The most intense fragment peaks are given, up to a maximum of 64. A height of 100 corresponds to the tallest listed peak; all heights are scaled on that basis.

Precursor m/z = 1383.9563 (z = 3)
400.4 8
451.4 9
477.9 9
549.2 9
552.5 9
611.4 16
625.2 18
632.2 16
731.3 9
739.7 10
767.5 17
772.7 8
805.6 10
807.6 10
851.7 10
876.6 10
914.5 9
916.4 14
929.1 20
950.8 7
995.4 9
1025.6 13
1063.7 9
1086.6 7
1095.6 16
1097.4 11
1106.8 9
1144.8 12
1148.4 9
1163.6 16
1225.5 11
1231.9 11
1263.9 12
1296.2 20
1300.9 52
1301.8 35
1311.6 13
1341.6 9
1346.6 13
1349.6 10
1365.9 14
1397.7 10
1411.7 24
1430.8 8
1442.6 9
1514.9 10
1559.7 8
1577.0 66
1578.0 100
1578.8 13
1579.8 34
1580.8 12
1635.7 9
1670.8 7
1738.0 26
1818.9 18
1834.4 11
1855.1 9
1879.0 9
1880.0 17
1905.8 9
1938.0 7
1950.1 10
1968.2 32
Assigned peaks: 451.4 [y1]; 552.5 [y2]; 950.8 [y5]; 1097.4 [y6]; 1577.0 [y11]; 1106.8 [b7]; 1163.6 [b8]; 632.2 [b9^2]; 1579.8 [b12]; 1879.0 [b15]; 1950.1 [b16]; 772.7 [y4-18]; 767.5 [b4-18]; 1580.8 [b12 M+1]
Matches:
  [+304.2054]-IEHTYTGGVDSDLGEAM[+15.9949]SDC[+57.0215]DPDGPLM[+15.9949]C[+57.0215]HTTK[+304.2054] (confidence 90%)
Molecular formula: C157[13C]14H269N45[15N]2O64S4; Calculated mass: 4148.8533 Da; Precursor error: -1.5 ppm; Explained intensity: 23%; Bonds covered: 11 of 31; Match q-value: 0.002; Protein: 116 kDa U5 small nuclear ribonucleoprotein component (Eftud2, F1LM66); Residues: 446-477; Neutral mass: 4148.847 Da; Stretches of unproven order: I1-G7, D10-D12, L13-E15, M17-D21, P22-L26, C28-T30

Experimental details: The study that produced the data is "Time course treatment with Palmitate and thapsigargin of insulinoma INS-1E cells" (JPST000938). Sample organism: Rattus rattus. Sample conditions: material: INS-1E insulinoma cells; strain: INS-1E. Proteins were subjected to digestion with trypsin. Spectra were acquired by CID fragmentation; the instrument was LTQ Orbitrap Velos. Fragments were measured at unit resolution, so match them within 0.5 m/z.